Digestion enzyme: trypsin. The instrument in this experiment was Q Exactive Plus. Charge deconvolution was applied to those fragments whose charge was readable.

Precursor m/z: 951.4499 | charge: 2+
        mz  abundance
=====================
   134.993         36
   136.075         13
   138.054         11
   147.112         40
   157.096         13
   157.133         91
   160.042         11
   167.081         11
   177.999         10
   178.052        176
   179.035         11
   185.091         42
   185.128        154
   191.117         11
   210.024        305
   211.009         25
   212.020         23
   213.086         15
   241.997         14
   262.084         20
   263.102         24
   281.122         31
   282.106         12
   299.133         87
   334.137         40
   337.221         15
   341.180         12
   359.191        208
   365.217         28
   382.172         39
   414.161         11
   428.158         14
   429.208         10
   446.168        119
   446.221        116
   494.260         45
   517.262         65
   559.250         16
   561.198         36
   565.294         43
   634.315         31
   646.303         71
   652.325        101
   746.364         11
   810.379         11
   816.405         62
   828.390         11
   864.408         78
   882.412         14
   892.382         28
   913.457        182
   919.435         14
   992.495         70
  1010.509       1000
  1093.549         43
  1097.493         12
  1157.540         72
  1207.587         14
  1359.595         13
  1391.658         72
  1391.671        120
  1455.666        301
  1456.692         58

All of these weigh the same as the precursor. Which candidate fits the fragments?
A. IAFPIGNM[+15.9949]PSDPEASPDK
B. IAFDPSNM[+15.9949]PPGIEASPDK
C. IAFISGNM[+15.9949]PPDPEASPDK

Answer: B
How many b and y ions does each candidate match? 7 for A, 12 for B and 7 for C.

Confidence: high
Peak identities:
147.112,y1
157.096,int(PS-CO)
157.133,a2
167.081,int(PS-H2O)
185.091,int(PS)
185.128,b2
213.086,int(DP)
262.084,int(NM[+15.9949])
263.102,int(FD)
281.122,int(PSN-H2O)
299.133,int(PSN)
334.137,int(AFD)
341.180,y3-H2O
359.191,y3
365.217,int(PPGI)
414.161,int(DPSN)
429.208,b4-H2O
446.168,int(PSNM[+15.9949])
446.221,y4
494.260,int(PPGIE)
517.262,y5
565.294,int(PPGIEA)
646.303,y6
816.405,y8
828.390,b8-CH4SO
892.382,b8
913.457,y9
992.495,y10-H2O
1010.509,y10
1093.549,y11-CH4SO
1157.540,y11
1207.587,y12-CH4SO
1391.671,y14-CH4SO
1455.666,y14